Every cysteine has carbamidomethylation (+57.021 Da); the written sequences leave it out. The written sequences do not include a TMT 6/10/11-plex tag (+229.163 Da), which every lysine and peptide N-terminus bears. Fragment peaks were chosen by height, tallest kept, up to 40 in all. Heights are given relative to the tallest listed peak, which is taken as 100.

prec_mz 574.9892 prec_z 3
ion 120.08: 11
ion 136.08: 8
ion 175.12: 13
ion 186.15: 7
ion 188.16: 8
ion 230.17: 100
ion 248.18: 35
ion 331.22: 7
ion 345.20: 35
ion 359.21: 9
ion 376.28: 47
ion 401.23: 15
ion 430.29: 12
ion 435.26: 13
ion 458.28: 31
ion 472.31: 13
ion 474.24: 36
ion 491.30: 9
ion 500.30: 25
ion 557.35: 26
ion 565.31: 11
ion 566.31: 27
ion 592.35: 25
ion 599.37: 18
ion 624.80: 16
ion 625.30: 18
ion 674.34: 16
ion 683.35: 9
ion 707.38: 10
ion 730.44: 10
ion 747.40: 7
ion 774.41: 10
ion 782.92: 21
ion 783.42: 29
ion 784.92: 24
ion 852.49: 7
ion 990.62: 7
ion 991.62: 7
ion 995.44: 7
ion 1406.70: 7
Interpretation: GNVVGGRFDTDK (99%)
Molecular formula: C69[13C]8H125N19[15N]2O23
Calculated mass: 1721.9466 Da
Share of listed intensity explained: 45%
Bond coverage: 8 of 11
From protein: Cytosolic endo-beta-N-acetylglucosaminidase (ENGASE, Q8NFI3)
Protein positions: 335-346
Taxon: Homo sapiens
Precursor neutral mass: 1721.946 Da
Order not shown by the fragments: G1-N2, G5-R7
Ion assignments: y1 = 376.28, y2 = 491.30, y3 = 592.35, y4 = 707.38, b2 = 401.23, b3 = 500.30, b4 = 599.37, b7^2 = 435.26, b9^2 = 566.31, b11^2 = 674.34, b7-NH3 = 852.49, a3 = 472.31, immonium F = 120.08, intact tag = 230.17

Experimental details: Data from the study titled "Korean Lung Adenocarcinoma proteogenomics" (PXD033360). Species sampled: Homo sapiens. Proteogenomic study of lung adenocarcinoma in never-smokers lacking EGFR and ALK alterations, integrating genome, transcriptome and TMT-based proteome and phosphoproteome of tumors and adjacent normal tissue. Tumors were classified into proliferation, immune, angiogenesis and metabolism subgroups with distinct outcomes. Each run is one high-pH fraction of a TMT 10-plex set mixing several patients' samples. The sample: material: lung tissue; clinical group: never-smoker lung adenocarcinoma without EGFR or ALK alteration; extract: tryptic peptides, high-pH reversed-phase fraction, global proteome; fraction: 19. Digestion was done with trypsin. Acquired on Q Exactive with HCD.